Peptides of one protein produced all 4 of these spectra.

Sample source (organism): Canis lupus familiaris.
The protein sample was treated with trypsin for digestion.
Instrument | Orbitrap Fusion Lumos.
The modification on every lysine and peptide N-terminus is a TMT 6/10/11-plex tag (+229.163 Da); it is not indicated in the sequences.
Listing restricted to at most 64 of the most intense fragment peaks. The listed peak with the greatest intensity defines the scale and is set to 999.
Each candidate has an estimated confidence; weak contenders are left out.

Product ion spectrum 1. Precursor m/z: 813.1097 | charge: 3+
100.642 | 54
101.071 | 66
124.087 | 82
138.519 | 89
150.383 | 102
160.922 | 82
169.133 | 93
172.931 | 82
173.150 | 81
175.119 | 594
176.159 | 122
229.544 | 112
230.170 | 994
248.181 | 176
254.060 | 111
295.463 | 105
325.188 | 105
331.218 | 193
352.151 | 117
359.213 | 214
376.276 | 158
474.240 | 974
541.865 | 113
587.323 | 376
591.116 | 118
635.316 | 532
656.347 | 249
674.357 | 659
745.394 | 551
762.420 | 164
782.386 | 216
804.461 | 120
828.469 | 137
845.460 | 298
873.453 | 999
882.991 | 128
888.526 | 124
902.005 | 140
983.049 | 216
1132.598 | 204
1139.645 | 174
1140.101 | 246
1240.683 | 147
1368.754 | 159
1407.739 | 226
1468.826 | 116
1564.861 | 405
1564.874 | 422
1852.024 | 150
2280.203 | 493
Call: EDLSAQPVQTKFPAYER - 99%
Peak annotations:
100.642 | 54 = n/a
101.071 | 66 = immonium Q
124.087 | 82 = n/a
138.519 | 89 = n/a
150.383 | 102 = n/a
160.922 | 82 = n/a
169.133 | 93 = n/a
172.931 | 82 = n/a
173.150 | 81 = n/a
175.119 | 594 = y1
176.159 | 122 = n/a
229.544 | 112 = n/a
230.170 | 994 = cleaved tag
248.181 | 176 = n/a
254.060 | 111 = n/a
295.463 | 105 = n/a
325.188 | 105 = QPV internal
331.218 | 193 = a1
352.151 | 117 = n/a
359.213 | 214 = b1
376.276 | 158 = n/a
474.240 | 974 = b2
541.865 | 113 = n/a
587.323 | 376 = b3
591.116 | 118 = n/a
635.316 | 532 = y5
656.347 | 249 = b4-H2O
674.357 | 659 = b4
745.394 | 551 = b5
762.420 | 164 = n/a
782.386 | 216 = y6
804.461 | 120 = n/a
828.469 | 137 = b11(2+)
845.460 | 298 = a6
873.453 | 999 = b6
882.991 | 128 = n/a
888.526 | 124 = n/a
902.005 | 140 = b12(2+)
983.049 | 216 = n/a
1132.598 | 204 = n/a
1139.645 | 174 = y7
1140.101 | 246 = n/a
1240.683 | 147 = y8
1368.754 | 159 = y9
1407.739 | 226 = n/a
1468.826 | 116 = n/a
1564.861 | 405 = n/a
1564.874 | 422 = y11
1852.024 | 150 = n/a
2280.203 | 493 = n/a

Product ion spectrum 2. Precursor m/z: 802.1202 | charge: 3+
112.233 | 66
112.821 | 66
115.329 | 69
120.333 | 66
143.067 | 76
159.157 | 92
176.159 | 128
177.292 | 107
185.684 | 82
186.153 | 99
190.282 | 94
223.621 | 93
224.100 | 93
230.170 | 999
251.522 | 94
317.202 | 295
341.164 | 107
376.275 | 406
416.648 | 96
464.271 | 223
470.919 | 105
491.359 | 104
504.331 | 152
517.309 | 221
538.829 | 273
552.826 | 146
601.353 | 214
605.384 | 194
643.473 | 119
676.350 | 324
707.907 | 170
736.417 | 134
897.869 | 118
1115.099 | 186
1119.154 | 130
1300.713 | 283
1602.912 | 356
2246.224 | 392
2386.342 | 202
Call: SFPDKAPVNGAEQTQK - 99%
Peak annotations:
112.233 | 66 = n/a
112.821 | 66 = n/a
115.329 | 69 = n/a
120.333 | 66 = n/a
143.067 | 76 = n/a
159.157 | 92 = n/a
176.159 | 128 = n/a
177.292 | 107 = n/a
185.684 | 82 = n/a
186.153 | 99 = n/a
190.282 | 94 = n/a
223.621 | 93 = n/a
224.100 | 93 = n/a
230.170 | 999 = cleaved tag
251.522 | 94 = n/a
317.202 | 295 = b1
341.164 | 107 = n/a
376.275 | 406 = y1
416.648 | 96 = n/a
464.271 | 223 = b2
470.919 | 105 = n/a
491.359 | 104 = n/a
504.331 | 152 = y2
517.309 | 221 = b5(2+)
538.829 | 273 = n/a
552.826 | 146 = b6(2+)
601.353 | 214 = b7(2+)
605.384 | 194 = y3
643.473 | 119 = n/a
676.350 | 324 = b4
707.907 | 170 = b9(2+)
736.417 | 134 = b10(2+)
897.869 | 118 = n/a
1115.099 | 186 = n/a
1119.154 | 130 = n/a
1300.713 | 283 = y10
1602.912 | 356 = n/a
2246.224 | 392 = n/a
2386.342 | 202 = n/a

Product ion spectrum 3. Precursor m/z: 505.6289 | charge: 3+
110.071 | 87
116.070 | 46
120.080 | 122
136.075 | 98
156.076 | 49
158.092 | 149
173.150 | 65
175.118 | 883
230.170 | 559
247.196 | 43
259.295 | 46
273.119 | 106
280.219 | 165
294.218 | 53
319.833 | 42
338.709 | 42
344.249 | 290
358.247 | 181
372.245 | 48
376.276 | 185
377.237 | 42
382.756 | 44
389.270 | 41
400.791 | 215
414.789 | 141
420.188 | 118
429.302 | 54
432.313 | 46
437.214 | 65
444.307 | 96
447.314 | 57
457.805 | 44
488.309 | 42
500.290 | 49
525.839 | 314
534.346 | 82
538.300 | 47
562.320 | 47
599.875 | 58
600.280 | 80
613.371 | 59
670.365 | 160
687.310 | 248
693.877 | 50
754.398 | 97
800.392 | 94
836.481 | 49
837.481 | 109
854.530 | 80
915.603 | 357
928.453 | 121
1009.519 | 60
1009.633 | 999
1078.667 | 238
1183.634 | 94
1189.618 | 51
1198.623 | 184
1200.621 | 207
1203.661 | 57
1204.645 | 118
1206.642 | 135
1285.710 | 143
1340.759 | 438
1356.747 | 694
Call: KQLSYFDR - 99%
Peak annotations:
110.071 | 87 = n/a
116.070 | 46 = n/a
120.080 | 122 = immonium F
136.075 | 98 = immonium Y
156.076 | 49 = n/a
158.092 | 149 = y1-NH3
173.150 | 65 = n/a
175.118 | 883 = y1
230.170 | 559 = cleaved tag
247.196 | 43 = n/a
259.295 | 46 = n/a
273.119 | 106 = y2-NH3
280.219 | 165 = n/a
294.218 | 53 = b1(2+)
319.833 | 42 = n/a
338.709 | 42 = n/a
344.249 | 290 = n/a
358.247 | 181 = b2(2+)
372.245 | 48 = n/a
376.276 | 185 = n/a
377.237 | 42 = n/a
382.756 | 44 = n/a
389.270 | 41 = n/a
400.791 | 215 = n/a
414.789 | 141 = b3(2+)
420.188 | 118 = y3-NH3
429.302 | 54 = n/a
432.313 | 46 = n/a
437.214 | 65 = y3
444.307 | 96 = n/a
447.314 | 57 = n/a
457.805 | 44 = n/a
488.309 | 42 = n/a
500.290 | 49 = n/a
525.839 | 314 = n/a
534.346 | 82 = n/a
538.300 | 47 = n/a
562.320 | 47 = n/a
599.875 | 58 = n/a
600.280 | 80 = y4
613.371 | 59 = b6(2+)
670.365 | 160 = n/a
687.310 | 248 = y5
693.877 | 50 = n/a
754.398 | 97 = n/a
800.392 | 94 = y6
836.481 | 49 = n/a
837.481 | 109 = n/a
854.530 | 80 = n/a
915.603 | 357 = b4
928.453 | 121 = y7
1009.519 | 60 = n/a
1009.633 | 999 = n/a
1078.667 | 238 = b5
1183.634 | 94 = n/a
1189.618 | 51 = n/a
1198.623 | 184 = n/a
1200.621 | 207 = n/a
1203.661 | 57 = n/a
1204.645 | 118 = n/a
1206.642 | 135 = n/a
1285.710 | 143 = n/a
1340.759 | 438 = b7
1356.747 | 694 = n/a

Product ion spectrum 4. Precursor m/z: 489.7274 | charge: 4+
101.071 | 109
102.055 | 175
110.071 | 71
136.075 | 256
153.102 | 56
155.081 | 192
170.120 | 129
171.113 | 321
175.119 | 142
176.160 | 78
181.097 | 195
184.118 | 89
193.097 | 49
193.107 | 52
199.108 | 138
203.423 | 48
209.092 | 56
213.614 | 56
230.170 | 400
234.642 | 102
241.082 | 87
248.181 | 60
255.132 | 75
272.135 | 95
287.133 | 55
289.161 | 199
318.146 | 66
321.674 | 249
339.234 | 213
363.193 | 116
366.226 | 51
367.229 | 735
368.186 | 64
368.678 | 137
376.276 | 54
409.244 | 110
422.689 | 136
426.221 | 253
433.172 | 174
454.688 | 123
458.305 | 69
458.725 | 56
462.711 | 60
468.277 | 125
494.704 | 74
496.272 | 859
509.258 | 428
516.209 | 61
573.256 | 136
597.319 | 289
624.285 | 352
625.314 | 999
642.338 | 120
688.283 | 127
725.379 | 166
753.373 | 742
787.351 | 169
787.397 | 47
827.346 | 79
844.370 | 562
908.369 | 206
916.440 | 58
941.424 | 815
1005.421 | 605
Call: HEEQPTPGYDM(+15.99)HNR - 99%
Peak annotations:
101.071 | 109 = immonium Q
102.055 | 175 = immonium E
110.071 | 71 = immonium H
136.075 | 256 = immonium Y
153.102 | 56 = n/a
155.081 | 192 = PG internal
170.120 | 129 = n/a
171.113 | 321 = PT-CO internal
175.119 | 142 = y1
176.160 | 78 = n/a
181.097 | 195 = PT-H2O internal
184.118 | 89 = b1(2+)
193.097 | 49 = n/a
193.107 | 52 = n/a
199.108 | 138 = PT internal
203.423 | 48 = n/a
209.092 | 56 = n/a
213.614 | 56 = y3(2+)
230.170 | 400 = cleaved tag
234.642 | 102 = n/a
241.082 | 87 = n/a
248.181 | 60 = n/a
255.132 | 75 = y4-CH4SO(2+)
272.135 | 95 = y2-NH3
287.133 | 55 = y4(2+)
289.161 | 199 = y2
318.146 | 66 = PGY internal
321.674 | 249 = n/a
339.234 | 213 = a1
363.193 | 116 = n/a
366.226 | 51 = n/a
367.229 | 735 = b1
368.186 | 64 = b4-H2O(2+)
368.678 | 137 = b4-NH3(2+)
376.276 | 54 = n/a
409.244 | 110 = n/a
422.689 | 136 = y7-CH4SO(2+)
426.221 | 253 = y3
433.172 | 174 = PGYD internal
454.688 | 123 = y7(2+)
458.305 | 69 = n/a
458.725 | 56 = n/a
462.711 | 60 = n/a
468.277 | 125 = a2
494.704 | 74 = y8-NH3(2+)
496.272 | 859 = b2
509.258 | 428 = y4-CH4SO
516.209 | 61 = n/a
573.256 | 136 = y4
597.319 | 289 = a3
624.285 | 352 = y5-CH4SO
625.314 | 999 = b3
642.338 | 120 = n/a
688.283 | 127 = y5
725.379 | 166 = a4
753.373 | 742 = b4
787.351 | 169 = y6-CH4SO
787.397 | 47 = n/a
827.346 | 79 = n/a
844.370 | 562 = y7-CH4SO
908.369 | 206 = y7
916.440 | 58 = n/a
941.424 | 815 = y8-CH4SO
1005.421 | 605 = y8

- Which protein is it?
  Tight junction protein 1 (TJP1, O97758).